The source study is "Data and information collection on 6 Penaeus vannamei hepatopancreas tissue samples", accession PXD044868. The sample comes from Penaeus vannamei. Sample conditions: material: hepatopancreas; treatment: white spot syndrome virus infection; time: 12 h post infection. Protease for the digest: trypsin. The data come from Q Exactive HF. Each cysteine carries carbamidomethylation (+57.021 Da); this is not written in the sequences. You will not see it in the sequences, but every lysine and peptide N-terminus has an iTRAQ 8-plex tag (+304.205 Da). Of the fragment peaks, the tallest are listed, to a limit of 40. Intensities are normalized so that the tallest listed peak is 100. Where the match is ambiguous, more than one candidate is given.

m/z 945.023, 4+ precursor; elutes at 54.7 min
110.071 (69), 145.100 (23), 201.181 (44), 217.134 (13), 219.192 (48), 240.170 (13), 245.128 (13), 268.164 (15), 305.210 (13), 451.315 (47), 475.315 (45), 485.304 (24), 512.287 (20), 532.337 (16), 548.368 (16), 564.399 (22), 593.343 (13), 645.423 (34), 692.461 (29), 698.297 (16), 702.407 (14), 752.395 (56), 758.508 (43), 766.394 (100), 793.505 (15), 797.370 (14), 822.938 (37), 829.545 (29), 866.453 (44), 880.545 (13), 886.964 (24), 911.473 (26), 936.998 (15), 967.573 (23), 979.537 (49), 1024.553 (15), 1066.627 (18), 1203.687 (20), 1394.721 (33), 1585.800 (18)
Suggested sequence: NILIATGSEVTPFPGIPVDEEQVVSSTGALK (very likely)
PTMs: only the fixed ones
Formula: C155[13C]14H278N40[15N]2O54
Matched intensity: 37%
Bond coverage: 12 of 30
Protein's organism: Penaeus vannamei
Observed mass: 3776.063 Da
Order not shown by the fragments: N1-I2, T6-E9, V10-V23, G28-A29
Ion assignments: 268.164 int(PGI); 305.210 intact tag; 451.315 y1; 512.287 int(PFPGI); 532.337 b2; 564.399 y2; 645.423 b3; 692.461 y4; 698.297 int(PVDEEQ); 758.508 b4; 793.505 y5; 829.545 b5; 880.545 y6; 967.573 y7; 979.537 y16-H2O++; 1066.627 y8; 1203.687 b9